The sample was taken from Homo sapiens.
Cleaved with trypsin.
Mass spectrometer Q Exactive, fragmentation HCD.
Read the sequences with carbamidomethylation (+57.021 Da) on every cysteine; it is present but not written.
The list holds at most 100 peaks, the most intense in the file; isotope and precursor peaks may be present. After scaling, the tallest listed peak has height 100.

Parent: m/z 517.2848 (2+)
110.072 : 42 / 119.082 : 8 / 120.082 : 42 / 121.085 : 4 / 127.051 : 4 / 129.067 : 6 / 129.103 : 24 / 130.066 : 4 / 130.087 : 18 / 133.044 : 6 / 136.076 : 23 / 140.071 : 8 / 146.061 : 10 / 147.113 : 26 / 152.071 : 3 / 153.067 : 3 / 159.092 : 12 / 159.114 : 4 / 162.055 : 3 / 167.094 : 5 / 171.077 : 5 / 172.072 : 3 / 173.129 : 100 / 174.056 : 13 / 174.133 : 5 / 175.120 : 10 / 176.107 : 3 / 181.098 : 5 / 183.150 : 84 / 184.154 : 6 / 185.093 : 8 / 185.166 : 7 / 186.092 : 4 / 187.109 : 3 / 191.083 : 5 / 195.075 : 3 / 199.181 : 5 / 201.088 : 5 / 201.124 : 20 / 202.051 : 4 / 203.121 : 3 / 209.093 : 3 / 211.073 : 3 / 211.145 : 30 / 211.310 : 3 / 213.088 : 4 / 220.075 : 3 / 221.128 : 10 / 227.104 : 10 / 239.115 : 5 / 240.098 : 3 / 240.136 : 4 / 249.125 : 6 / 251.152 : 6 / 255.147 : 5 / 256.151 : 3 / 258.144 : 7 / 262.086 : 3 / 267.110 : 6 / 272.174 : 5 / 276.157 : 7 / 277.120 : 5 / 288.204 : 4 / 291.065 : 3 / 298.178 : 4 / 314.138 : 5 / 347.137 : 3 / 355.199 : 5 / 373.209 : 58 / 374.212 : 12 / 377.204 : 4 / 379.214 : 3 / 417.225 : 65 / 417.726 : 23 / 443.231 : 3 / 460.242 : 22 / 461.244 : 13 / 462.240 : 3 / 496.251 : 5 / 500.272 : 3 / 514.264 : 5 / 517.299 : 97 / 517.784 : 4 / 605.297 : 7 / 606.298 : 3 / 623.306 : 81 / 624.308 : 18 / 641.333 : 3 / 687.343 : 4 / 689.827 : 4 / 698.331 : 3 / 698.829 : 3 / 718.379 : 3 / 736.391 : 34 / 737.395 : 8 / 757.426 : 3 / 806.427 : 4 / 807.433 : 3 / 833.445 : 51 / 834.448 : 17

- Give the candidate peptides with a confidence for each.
  SLPIYSPEK (confidence 99%)

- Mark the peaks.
  m/z 147.113: y1+
m/z 276.157: y2+
m/z 373.209: y3+
m/z 460.242: y4+
m/z 623.306: y5+
m/z 736.391: y6+
m/z 833.445: y7+
m/z 417.225: y7++
m/z 201.124: b2+
m/z 298.178: b3+
m/z 129.103: y1-H2O+
m/z 130.087: y1-NH3+
m/z 258.144: y2-H2O+
m/z 355.199: y3-H2O+
m/z 605.297: y5-H2O+
m/z 718.379: y6-H2O+
m/z 173.129: a2+
m/z 183.150: internal-LP-CO
m/z 185.093: internal-SP
m/z 209.093: internal-PE-H2O
m/z 211.145: internal-LP
m/z 227.104: internal-PE
m/z 314.138: internal-SPE
m/z 374.212: internal-PIY
m/z 461.244: internal-PIYS
m/z 687.343: internal-PIYSPE
m/z 136.076: Imm-Y
m/z 174.133: a2+ isotope
m/z 184.154: internal-LP-CO isotope
m/z 417.726: y7++ isotope
m/z 606.298: y5-H2O+ isotope
m/z 624.308: y5+ isotope
m/z 737.395: y6+ isotope
m/z 834.448: y7+ isotope

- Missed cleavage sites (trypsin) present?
  Missed cleavages: none.

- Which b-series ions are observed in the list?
  b2 and b3.

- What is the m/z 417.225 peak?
  Assignment for m/z 417.225: y7++, i.e. the last 7 residues (PIYSPEK), charge 2+.